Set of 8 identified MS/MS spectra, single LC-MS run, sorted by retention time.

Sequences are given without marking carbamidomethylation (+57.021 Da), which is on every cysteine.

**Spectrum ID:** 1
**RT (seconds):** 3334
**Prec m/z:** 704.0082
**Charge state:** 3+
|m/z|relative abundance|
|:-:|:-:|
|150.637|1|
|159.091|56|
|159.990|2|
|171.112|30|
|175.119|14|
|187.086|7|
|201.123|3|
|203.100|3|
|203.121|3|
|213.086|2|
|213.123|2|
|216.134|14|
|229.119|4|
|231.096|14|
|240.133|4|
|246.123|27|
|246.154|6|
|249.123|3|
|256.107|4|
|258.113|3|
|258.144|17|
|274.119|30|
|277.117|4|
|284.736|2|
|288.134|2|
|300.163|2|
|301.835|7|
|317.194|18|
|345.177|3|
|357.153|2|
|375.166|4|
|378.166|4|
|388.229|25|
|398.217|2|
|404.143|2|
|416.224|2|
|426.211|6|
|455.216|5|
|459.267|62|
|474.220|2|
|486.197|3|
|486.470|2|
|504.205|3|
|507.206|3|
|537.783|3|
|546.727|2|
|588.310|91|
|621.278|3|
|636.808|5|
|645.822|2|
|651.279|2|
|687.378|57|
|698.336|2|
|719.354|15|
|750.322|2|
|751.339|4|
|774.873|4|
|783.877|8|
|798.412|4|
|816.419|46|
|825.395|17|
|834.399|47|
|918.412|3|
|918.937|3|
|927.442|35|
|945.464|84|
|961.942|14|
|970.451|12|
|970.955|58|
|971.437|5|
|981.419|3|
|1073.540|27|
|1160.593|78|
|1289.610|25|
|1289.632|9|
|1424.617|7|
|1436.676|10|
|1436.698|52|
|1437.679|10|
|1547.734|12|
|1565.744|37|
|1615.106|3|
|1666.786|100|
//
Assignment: GLSWTEFESKEEVEAAAAR
Est. probability: 0.99
Annotated peaks: immonium W at 159.091; b2 at 171.112; y1 at 175.119; int. LS at 201.123; int. TE-CO at 203.100; int. TE-H2O at 213.086; int. SK at 216.134; int. EV at 229.119; int. TE at 231.096; b3-H2O at 240.133; int. SW-CO at 246.123; y2 at 246.154; int. EF-CO at 249.123; int. SW-H2O at 256.107; b3 at 258.144; int. SW at 274.119; int. EF at 277.117; int. WT at 288.134; y3-NH3 at 300.163; y3 at 317.194; int. ESK at 345.177; int. SWT-H2O at 357.153; int. SWT at 375.166; int. TEF at 378.166; y4 at 388.229; b4-H2O at 426.211; y5 at 459.267; int. ESKE at 474.220; int. SWTE at 504.205; int. TEFE at 507.206; y6 at 588.310; y12-NH3(2+) at 636.808; y7 at 687.378; precursor-NH3(3+) at 698.336; y8-H2O at 798.412; y8 at 816.419; y9-H2O at 927.442; y9 at 945.464; y17-NH3(2+) at 961.942; y17(2+) at 970.451; y11 at 1160.593; y12 at 1289.632; y13 at 1436.698; y14-H2O at 1547.734; y14 at 1565.744; y15 at 1666.786

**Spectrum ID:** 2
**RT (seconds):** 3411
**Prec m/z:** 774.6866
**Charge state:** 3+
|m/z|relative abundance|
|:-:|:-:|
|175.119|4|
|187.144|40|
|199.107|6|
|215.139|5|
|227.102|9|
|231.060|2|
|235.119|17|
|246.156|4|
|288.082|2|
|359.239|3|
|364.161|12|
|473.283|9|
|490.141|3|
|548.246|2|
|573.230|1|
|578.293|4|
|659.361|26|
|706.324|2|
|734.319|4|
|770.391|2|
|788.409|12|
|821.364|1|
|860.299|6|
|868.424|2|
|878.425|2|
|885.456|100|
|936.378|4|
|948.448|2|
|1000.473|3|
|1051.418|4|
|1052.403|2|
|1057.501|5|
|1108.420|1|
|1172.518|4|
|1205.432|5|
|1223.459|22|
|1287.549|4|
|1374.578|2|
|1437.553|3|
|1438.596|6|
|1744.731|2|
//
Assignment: TIPHEPSWSDDGDPEWNLAR
Est. probability: 0.99
Annotated peaks: y1 at 175.119; a2 at 187.144; int. EP-CO at 199.107; b2 at 215.139; int. EP at 227.102; int. DD at 231.060; int. PH at 235.119; y2 at 246.156; int. DDG at 288.082; y3 at 359.239; int. PHE at 364.161; y4 at 473.283; int. PHEPS at 548.246; int. PSWSD at 573.230; b5 at 578.293; y5 at 659.361; int. PHEPSW at 734.319; y6-H2O at 770.391; y6 at 788.409; y7-NH3 at 868.424; y7 at 885.456; b8 at 948.448; y8 at 1000.473; y9 at 1057.501; y10 at 1172.518; y11 at 1287.549; y12 at 1374.578; y15 at 1744.731

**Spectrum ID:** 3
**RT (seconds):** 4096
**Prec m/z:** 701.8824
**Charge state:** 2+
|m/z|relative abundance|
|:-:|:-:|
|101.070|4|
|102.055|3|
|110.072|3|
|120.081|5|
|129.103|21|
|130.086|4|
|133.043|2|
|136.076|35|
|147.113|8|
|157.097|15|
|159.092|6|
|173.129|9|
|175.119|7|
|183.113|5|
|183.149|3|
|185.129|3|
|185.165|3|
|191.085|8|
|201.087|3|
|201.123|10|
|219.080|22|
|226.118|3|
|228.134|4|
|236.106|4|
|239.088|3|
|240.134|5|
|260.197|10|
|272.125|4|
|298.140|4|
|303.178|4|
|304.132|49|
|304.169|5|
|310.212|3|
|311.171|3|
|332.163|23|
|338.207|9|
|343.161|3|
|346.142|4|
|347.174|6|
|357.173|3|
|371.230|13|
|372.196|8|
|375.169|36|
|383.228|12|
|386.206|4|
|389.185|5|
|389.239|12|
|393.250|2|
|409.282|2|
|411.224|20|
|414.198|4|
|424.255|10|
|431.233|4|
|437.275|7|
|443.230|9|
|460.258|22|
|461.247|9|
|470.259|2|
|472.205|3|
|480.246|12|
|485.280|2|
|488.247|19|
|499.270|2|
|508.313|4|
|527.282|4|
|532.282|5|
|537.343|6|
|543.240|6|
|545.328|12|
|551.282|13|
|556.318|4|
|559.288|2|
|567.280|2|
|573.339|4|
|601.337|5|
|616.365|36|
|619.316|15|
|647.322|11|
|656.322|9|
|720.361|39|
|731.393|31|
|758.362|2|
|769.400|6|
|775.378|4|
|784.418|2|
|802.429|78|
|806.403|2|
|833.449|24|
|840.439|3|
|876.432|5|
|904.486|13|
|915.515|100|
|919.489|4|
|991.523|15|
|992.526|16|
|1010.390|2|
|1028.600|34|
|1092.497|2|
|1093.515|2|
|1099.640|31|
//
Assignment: GVM[Oxidation]ALLADAGVELK
Est. probability: 0.99
Annotated peaks: immonium E at 102.055; a2 at 129.103; y1-NH3 at 130.086; y1 at 147.113; b2 at 157.097; int. AL at 185.129; int. M[Oxidation]A-CO at 191.085; int. M[Oxidation]A at 219.080; int. AGV at 228.134; b3-CH4SO at 240.134; y2 at 260.197; b3 at 304.132; b4-CH4SO at 311.171; int. M[Oxidation]AL at 332.163; int. DAGV at 343.161; a4 at 347.174; int. AGVE at 357.173; y3-H2O at 371.230; b4 at 375.169; y3 at 389.239; b5-CH4SO at 424.255; int. VM[Oxidation]AL at 431.233; b6-CH4SO at 537.343; y5 at 545.328; a6 at 573.339; b6 at 601.337; y6 at 616.365; y7 at 731.393; y8-H2O at 784.418; y8 at 802.429; y9 at 915.515; y10 at 1028.600; y11 at 1099.640

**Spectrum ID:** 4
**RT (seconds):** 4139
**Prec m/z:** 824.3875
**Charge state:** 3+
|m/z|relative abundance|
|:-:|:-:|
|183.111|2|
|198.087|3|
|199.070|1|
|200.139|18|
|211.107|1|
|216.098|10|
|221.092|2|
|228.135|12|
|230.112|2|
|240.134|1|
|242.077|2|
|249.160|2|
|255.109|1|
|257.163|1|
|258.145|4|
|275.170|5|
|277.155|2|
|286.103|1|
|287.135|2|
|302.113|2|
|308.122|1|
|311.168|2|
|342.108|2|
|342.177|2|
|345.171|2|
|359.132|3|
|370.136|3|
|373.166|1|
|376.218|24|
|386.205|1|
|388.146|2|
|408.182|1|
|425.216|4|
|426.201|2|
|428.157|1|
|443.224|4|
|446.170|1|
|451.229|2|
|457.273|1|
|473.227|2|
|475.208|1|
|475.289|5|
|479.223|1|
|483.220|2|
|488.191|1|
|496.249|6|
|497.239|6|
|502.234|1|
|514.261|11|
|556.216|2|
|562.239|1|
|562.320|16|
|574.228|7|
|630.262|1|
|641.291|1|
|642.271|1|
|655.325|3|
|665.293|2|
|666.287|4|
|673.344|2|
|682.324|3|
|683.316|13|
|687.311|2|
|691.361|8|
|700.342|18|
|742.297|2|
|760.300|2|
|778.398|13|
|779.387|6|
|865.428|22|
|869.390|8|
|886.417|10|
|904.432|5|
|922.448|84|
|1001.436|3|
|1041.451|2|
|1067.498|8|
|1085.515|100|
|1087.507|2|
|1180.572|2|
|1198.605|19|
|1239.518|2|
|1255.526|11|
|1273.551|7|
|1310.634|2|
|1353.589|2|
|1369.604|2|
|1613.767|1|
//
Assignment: NLNTAWWDGSQIYGSSESVTQK
Est. probability: 0.99
Annotated peaks: int. NT-H2O at 198.087; a2 at 200.139; b2-NH3 at 211.107; int. NT at 216.098; int. YG at 221.092; b2 at 228.135; int. TQ at 230.112; int. IY-CO at 249.160; y2-H2O at 257.163; y2-NH3 at 258.145; y2 at 275.170; int. IY at 277.155; int. NTA at 287.135; int. WD at 302.113; int. YGS at 308.122; b3 at 342.177; int. WW-CO at 345.171; int. WDG at 359.132; int. WW at 373.166; y3 at 376.218; int. GSQI at 386.205; int. DGSQ at 388.146; b4-H2O at 425.216; b4-NH3 at 426.201; b4 at 443.224; int. WDGS at 446.170; y4-H2O at 457.273; y4 at 475.289; int. WWD at 488.191; b5-H2O at 496.249; b5-NH3 at 497.239; b5 at 514.261; y5 at 562.320; y12-NH3(2+) at 655.325; y6-H2O at 673.344; b6-H2O at 682.324; b6-NH3 at 683.316; y6 at 691.361; b6 at 700.342; y7 at 778.398; y8 at 865.428; b7-NH3 at 869.390; b7 at 886.417; y9-H2O at 904.432; y9 at 922.448; b8 at 1001.436; b9-NH3 at 1041.451; y10-H2O at 1067.498; y10 at 1085.515; y11-H2O at 1180.572; y11 at 1198.605; b11 at 1273.551; b12-NH3 at 1369.604

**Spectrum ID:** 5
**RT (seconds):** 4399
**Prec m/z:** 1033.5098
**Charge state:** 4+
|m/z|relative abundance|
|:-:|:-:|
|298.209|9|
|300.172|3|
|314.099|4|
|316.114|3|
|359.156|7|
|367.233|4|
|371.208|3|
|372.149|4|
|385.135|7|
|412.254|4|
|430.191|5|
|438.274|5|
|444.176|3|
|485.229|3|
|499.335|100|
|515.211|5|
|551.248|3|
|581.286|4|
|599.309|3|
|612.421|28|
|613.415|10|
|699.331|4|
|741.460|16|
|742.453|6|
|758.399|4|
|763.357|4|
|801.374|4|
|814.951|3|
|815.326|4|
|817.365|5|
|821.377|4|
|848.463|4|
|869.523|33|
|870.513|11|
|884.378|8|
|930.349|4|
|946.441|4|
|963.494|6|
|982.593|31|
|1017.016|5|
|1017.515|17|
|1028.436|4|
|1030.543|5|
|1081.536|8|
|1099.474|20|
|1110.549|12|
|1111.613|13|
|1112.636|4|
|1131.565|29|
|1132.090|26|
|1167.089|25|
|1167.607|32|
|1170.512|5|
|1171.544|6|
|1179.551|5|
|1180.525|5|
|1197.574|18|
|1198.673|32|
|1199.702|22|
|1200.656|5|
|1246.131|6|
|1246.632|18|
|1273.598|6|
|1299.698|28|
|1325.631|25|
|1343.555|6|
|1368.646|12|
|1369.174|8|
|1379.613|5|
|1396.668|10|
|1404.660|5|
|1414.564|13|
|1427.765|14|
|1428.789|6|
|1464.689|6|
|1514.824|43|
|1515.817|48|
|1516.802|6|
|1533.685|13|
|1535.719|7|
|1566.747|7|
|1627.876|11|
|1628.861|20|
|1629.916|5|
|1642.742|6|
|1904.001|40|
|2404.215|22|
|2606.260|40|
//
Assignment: LLANADIHDFSQAEDSAATQEFELSQTSEIQELPVKR
Est. probability: 0.99
Annotated peaks: b3 at 298.209; int. AED at 316.114; int. TQE at 359.156; int. ANAD at 372.149; b4 at 412.254; int. ATQE at 430.191; y4 at 499.335; b6-NH3 at 581.286; b11(2+) at 599.309; y5 at 612.421; y6 at 741.460; b14(2+) at 763.357; b8 at 848.463; y7 at 869.523; b9-NH3 at 946.441; b9 at 963.494; y8 at 982.593; y17(2+) at 1017.016; b10 at 1110.549; y19(2+) at 1131.565; y20(2+) at 1167.089; b22-NH3(2+) at 1179.551; b11 at 1197.574; y10 at 1198.673; y22(2+) at 1246.131; y11 at 1299.698; b12 at 1325.631; b13 at 1396.668; y12 at 1427.765; y13 at 1514.824; y13 M+1 at 1515.817; y14 at 1627.876; y16 at 1904.001; y21 at 2404.215; y23 at 2606.260

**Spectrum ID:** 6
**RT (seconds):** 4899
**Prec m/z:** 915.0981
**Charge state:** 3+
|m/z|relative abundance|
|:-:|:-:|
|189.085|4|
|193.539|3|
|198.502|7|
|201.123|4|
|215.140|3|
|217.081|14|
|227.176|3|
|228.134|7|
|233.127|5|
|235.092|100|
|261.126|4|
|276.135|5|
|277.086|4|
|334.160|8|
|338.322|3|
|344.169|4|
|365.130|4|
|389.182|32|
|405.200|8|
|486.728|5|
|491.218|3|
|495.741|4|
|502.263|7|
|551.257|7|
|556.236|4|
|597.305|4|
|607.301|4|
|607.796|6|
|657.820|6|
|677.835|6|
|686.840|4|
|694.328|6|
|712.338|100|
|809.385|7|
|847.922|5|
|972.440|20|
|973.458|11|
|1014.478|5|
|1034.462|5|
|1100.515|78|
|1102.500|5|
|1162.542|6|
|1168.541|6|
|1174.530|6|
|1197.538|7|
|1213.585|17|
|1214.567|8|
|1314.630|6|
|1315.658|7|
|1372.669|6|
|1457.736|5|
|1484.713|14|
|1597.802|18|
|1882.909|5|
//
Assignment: RPASNADPYQITGIIM[Oxidation]ETCFGAVSE
Est. probability: 0.90
Annotated peaks: int. IT at 215.140; y2-H2O at 217.081; int. II at 227.176; int. GAV at 228.134; y2 at 235.092; int. IM[Oxidation] at 261.126; int. FGA at 276.135; int. M[Oxidation]E at 277.086; y3 at 334.160; int. PYQ at 389.182; y4 at 405.200; b9(2+) at 486.728; int. PYQI at 502.263; int. PASNAD at 556.236; b6 at 597.305; b11(2+) at 607.301; b12(2+) at 657.820; b13-NH3(2+) at 677.835; b7-H2O at 694.328; b7 at 712.338; b8 at 809.385; b9 at 972.440; b10 at 1100.515; b11 at 1213.585; b12 at 1314.630; b14 at 1484.713; b15 at 1597.802

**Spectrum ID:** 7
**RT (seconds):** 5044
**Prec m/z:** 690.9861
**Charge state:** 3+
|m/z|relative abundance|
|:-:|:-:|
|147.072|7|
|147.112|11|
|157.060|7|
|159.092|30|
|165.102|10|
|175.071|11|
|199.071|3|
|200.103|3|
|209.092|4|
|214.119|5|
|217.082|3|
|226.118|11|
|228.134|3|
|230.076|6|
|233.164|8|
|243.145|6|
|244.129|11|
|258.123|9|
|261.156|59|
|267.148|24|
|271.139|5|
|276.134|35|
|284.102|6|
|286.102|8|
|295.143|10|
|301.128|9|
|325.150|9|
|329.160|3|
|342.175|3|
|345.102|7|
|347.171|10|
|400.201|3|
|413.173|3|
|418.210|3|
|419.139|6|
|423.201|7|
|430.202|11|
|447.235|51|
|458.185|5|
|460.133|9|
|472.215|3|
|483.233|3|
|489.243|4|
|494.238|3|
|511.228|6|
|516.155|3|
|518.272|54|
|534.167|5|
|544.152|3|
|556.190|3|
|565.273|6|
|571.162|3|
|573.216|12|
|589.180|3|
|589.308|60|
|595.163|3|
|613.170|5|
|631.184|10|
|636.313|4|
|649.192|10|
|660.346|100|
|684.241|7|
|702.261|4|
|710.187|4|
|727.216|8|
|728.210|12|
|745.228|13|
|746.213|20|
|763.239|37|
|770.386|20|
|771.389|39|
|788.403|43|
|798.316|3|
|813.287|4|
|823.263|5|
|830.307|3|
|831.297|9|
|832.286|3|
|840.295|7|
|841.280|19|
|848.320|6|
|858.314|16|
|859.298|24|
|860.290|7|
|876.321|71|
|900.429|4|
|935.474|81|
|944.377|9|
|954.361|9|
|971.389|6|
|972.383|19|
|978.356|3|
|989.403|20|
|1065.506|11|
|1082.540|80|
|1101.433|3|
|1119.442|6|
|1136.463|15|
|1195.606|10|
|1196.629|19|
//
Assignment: SSEDDDNILFFQAAAWNK
Est. probability: 0.99
Annotated peaks: y1 at 147.112; b2-H2O at 157.060; immonium W at 159.092; b2 at 175.071; int. SE-H2O at 199.071; int. QA at 200.103; int. AAA at 214.119; int. SE at 217.082; int. NI at 228.134; int. DN at 230.076; y2-H2O at 243.145; y2-NH3 at 244.129; int. AW at 258.123; y2 at 261.156; int. FF-CO at 267.148; int. QAA at 271.139; int. FQ at 276.134; b3-H2O at 286.102; int. FF at 295.143; int. WN at 301.128; int. AAW at 329.160; int. QAAA at 342.175; int. DDN at 345.102; int. FQA at 347.171; int. AAAW at 400.201; int. FQAA at 418.210; b4 at 419.139; int. FFQ at 423.201; y3 at 447.235; int. DDNI at 458.185; int. DDDN at 460.133; int. FFQA at 494.238; b5-H2O at 516.155; y4 at 518.272; b5 at 534.167; y5 at 589.308; b6-H2O at 631.184; b6 at 649.192; y6 at 660.346; b7-H2O at 745.228; b7-NH3 at 746.213; b7 at 763.239; y7 at 788.403; a8 at 848.320; b8-H2O at 858.314; b8-NH3 at 859.298; b8 at 876.321; y8 at 935.474; b9-H2O at 971.389; b9-NH3 at 972.383; b9 at 989.403; y9-NH3 at 1065.506; y9 at 1082.540; b10-NH3 at 1119.442; b10 at 1136.463

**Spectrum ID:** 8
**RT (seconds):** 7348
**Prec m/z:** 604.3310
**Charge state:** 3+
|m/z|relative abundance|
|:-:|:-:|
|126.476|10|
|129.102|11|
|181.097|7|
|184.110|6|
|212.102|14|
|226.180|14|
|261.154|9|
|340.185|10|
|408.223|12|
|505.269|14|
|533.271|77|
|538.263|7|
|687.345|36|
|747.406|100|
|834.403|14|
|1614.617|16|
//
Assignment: [Gln->pyro-Glu]-QPPNLATFIVPLEFNK
Est. probability: 0.90
Annotated peaks: y1-H2O at 129.102; a2 at 181.097; int. PN-CO at 184.110; int. PN at 212.102; y2 at 261.154; int. PLE at 340.185; y3 at 408.223; b5 at 533.271; b7-H2O at 687.345; y6 at 747.406; b8-H2O at 834.403

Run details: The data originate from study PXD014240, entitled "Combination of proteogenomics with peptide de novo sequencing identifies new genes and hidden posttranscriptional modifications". Sample organism: Sordaria macrospora. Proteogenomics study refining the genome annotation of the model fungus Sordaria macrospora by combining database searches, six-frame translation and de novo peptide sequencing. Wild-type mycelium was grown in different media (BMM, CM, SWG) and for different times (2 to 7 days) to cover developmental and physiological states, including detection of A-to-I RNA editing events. Sample details: strain: R19027 (wild type); genotype: wild type; genome: PRJNA391581; material: mycelium; time: 7 days; medium: BMM liquid medium; method: trypsin digestion, pH 8. Digestion enzyme: trypsin.